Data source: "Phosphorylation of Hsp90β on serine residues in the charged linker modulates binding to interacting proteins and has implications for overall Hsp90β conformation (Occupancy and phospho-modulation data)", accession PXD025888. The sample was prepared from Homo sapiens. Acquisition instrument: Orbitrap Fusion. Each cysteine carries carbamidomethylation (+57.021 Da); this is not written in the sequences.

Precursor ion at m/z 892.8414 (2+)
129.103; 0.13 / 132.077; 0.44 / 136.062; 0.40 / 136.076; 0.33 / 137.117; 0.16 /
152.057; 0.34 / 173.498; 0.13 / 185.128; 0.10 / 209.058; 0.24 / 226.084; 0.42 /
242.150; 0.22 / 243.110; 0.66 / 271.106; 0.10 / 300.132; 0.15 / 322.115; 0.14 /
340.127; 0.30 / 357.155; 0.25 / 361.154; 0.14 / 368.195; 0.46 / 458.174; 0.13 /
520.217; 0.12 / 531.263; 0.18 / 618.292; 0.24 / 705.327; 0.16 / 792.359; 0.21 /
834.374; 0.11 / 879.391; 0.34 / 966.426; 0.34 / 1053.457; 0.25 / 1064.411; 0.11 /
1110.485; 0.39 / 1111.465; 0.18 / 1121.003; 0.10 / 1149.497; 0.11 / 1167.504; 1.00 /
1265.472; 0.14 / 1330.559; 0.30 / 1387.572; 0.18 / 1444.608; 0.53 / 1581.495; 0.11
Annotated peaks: y1 = 185.128 | y2 = 242.150 | y10 = 1064.411 | y13 = 1265.472 | b2 = 243.110 | b3 = 300.132 | b4 = 357.155 | b5 = 520.217 | y4-H3PO4 = 368.195 | y5-H3PO4 = 531.263 | y6-H3PO4 = 618.292 | y7-H3PO4 = 705.327 | y8-H3PO4 = 792.359 | y9-H3PO4 = 879.391 | y10-H3PO4 = 966.426 | y11-H3PO4 = 1053.457 | y12-H3PO4 = 1110.485 | y13-H3PO4 = 1167.504 | y14-H3PO4 = 1330.559 | y15-H3PO4 = 1387.572 | y16-H3PO4 = 1444.608 | b2-NH3 = 226.084 | b4-NH3 = 340.127 | Y immonium = 136.076
Suggested sequence: NQGGYGGSSSSSSYGS[Phospho]GR[Label:13C(6)15N(4)] [high]
Modified residues: phosphorylation on S16 and a heavy SILAC label on R18
Calculated monoisotopic mass: 1783.6674 Da
Precursor error: +0.5 ppm
Bond coverage: 7 of 17
Precursor neutral mass: 1783.668 Da
Residues the ladder does not order: N1-Q2, G6-S8, S9-S16